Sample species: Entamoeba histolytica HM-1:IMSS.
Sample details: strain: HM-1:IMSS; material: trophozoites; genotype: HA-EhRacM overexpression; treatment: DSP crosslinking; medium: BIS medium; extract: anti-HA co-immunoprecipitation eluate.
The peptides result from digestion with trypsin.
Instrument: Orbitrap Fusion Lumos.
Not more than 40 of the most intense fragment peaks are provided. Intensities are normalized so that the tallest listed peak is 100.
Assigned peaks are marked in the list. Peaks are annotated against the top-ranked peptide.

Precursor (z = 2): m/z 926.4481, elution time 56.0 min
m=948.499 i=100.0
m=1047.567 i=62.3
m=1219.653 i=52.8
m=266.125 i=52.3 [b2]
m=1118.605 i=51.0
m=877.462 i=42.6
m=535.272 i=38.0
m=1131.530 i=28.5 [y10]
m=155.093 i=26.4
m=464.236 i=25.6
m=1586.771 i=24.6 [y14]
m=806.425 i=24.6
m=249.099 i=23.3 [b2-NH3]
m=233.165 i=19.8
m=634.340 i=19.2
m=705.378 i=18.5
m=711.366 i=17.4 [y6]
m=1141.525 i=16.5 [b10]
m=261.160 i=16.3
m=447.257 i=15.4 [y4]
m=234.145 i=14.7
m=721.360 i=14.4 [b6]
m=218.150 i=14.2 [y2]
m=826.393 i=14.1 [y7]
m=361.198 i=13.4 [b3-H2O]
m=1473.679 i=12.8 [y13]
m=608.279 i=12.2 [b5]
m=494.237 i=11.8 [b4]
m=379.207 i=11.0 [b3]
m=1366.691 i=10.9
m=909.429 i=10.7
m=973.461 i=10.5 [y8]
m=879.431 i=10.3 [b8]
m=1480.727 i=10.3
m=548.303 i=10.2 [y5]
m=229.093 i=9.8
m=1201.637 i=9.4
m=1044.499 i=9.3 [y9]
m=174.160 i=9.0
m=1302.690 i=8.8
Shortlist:
  HQLDNISAFDYTTQAK - 99%
PTMs: none; Chemical formula: C81H122N22O28; Calculated mass: 1850.8799 Da; Cleavages seen: 12 of 15; Source protein: Filopodin, putative (EHI_080740, C4M9P2); Species: Entamoeba histolytica; Measured neutral mass: 1850.882 Da; Residues whose order the peaks leave open: H1-Q2, T13-Q14, A15-K16